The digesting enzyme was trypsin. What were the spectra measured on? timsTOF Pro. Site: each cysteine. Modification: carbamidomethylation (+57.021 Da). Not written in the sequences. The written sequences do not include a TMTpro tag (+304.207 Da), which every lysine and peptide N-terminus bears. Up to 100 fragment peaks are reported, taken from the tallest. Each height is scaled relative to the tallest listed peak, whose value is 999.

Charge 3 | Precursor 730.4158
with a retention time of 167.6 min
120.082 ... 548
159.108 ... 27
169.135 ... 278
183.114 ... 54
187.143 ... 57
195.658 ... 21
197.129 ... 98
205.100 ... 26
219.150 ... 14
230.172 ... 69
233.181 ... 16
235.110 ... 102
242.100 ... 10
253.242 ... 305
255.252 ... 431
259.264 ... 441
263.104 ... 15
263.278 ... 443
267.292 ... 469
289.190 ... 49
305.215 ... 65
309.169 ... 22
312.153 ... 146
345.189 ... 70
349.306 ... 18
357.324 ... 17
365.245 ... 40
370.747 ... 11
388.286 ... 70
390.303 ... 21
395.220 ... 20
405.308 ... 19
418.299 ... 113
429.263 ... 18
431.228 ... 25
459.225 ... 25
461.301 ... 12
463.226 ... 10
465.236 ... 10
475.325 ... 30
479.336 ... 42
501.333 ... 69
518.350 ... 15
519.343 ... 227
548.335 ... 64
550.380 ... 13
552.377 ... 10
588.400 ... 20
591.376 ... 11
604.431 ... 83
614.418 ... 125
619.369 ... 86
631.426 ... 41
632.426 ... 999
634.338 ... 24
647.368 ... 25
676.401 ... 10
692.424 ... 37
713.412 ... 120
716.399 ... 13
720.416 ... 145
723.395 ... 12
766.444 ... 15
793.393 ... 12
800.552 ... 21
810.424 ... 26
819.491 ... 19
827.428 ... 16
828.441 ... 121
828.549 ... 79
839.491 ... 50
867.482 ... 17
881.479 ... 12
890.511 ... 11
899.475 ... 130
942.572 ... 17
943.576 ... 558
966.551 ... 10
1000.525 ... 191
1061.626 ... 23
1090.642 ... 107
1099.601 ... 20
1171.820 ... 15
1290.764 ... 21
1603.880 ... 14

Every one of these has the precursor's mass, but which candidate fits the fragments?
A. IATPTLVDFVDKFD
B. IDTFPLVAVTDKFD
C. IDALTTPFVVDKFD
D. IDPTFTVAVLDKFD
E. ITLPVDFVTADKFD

E, ITLPVDFVTADKFD. Matched b and y ion counts: 3 for A, 5 for B, 3 for C, 3 for D and 12 for E.

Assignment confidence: 99%
Annotated peaks: 632.426: b3 | 943.576: b6 | 120.082: imm(F) | 169.135: internal PV-CO | 519.343: b2 | 1000.525: y6 | 312.153: internal PVD | 720.416: internal TADK | 899.475: y5 | 614.418: b3-H2O | 828.441: y4 | 713.412: y3 | 418.299: b1 | 1090.642: b7 | 197.129: internal PV | 619.369: internal ADK | 604.431: a3 | 828.549: b5 | 501.333: b2-H2O | 305.215: whole tag | 548.335: internal DK | 810.424: y4-H2O | 459.225: internal PVDF | 390.303: a1 | 800.552: a5 | 1290.764: b9 | 1099.601: y7 | 827.428: y12-NH3^2 | 263.104: y2-H2O | 766.444: internal ADKF